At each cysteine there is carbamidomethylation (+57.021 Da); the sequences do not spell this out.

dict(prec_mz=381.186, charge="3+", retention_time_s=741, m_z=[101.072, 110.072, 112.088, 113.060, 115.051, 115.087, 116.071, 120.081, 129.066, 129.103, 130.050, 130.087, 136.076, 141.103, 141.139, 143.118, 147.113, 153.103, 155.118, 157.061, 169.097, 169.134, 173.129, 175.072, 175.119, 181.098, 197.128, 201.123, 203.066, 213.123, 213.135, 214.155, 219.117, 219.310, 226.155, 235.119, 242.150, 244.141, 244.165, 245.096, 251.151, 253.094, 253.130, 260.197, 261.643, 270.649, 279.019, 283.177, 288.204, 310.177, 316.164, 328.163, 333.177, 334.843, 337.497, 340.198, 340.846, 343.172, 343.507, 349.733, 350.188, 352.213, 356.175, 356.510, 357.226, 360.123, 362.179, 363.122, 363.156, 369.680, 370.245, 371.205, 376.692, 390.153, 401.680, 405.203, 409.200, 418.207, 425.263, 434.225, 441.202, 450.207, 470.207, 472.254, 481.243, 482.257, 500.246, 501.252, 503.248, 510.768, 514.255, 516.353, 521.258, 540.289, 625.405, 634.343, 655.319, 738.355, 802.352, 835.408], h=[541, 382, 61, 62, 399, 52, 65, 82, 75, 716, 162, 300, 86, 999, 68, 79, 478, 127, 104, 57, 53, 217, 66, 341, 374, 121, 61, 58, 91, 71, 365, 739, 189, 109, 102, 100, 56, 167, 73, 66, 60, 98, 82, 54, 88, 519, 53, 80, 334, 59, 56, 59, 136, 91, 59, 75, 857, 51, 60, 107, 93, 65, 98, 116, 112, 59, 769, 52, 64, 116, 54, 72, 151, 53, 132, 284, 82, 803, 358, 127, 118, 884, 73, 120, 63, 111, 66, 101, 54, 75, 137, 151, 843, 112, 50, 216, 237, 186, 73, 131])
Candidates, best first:
- K[+114.0429]PM[+15.9949]DDHLR (0.99)
Chemical formula: C46H76N16O16S | Bonds covered: 7 of 7 | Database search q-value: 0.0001 | Species: Homo sapiens | Observed mass: 1140.536 Da
Peak annotations:
y(7)^2+: 450.207
y(7)-CH4SO^2+: 418.207
y(4)^2+: 270.649
imm(H): 110.072
y(1): 175.119
y(3)^2+: 213.135
y(3): 425.263
y(2): 288.204
y(5): 655.319
y(6)-CH4SO: 738.355
y(6)^2+: 401.680
y(7)-CH4SO: 835.408
y(7)-H2O^2+: 441.202
y(6)-CH4SO^2+: 369.680
y(4): 540.289
y(4)-H2O^2+: 261.643
b(2): 340.198
b(3)-NH3: 470.207
y(6): 802.352
imm(R-NH3): 112.088
y(5)^2+: 328.163
internal PM[+15.9949]D: 360.123

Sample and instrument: The sample material stems from Homo sapiens. The protease used was trypsin. Fragmentation: HCD; instrument: Q Exactive.